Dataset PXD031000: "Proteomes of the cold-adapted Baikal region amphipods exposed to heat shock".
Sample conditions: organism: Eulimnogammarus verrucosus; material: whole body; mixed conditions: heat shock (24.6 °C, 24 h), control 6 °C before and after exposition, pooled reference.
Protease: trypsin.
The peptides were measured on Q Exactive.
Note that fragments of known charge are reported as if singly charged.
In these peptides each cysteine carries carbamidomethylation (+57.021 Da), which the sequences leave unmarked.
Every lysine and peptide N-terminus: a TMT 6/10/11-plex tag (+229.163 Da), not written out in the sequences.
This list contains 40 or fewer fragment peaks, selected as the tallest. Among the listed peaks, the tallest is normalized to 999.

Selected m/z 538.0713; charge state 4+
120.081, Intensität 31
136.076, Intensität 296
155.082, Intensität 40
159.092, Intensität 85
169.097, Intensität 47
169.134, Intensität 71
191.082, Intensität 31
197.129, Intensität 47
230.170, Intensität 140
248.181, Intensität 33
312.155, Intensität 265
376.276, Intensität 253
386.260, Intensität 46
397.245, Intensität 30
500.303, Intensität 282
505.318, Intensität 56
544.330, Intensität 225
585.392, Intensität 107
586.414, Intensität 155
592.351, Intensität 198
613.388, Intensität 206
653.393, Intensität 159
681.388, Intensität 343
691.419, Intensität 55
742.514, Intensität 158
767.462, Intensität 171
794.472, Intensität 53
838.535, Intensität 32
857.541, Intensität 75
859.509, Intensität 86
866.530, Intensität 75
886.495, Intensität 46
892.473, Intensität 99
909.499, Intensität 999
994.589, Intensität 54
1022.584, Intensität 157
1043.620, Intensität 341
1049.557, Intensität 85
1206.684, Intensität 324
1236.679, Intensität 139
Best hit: GVNLPGVPVDLPAVSEK 0.99
PTMs: only the fixed ones | Monoisotopic mass: 2148.2560 Da | Error: +0.0 ppm | Intensity explained: 32% | Backbone bonds with an ion: 10 of 16 | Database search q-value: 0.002 | Observed mass: 2148.256 Da | Order not fixed by the main ion series: G1-V2, P5-G6, P8-L11, P12-A13
Fragment annotation: 500.303 = b3, 312.155 = PVD internal, 376.276 = y1, 613.388 = b4, 592.351 = y3, 767.462 = b6, 230.170 = cleaved tag, 585.392 = a4, 859.509 = y6, 866.530 = b7, 505.318 = y2, 691.419 = y4, 386.260 = b2, 838.535 = a7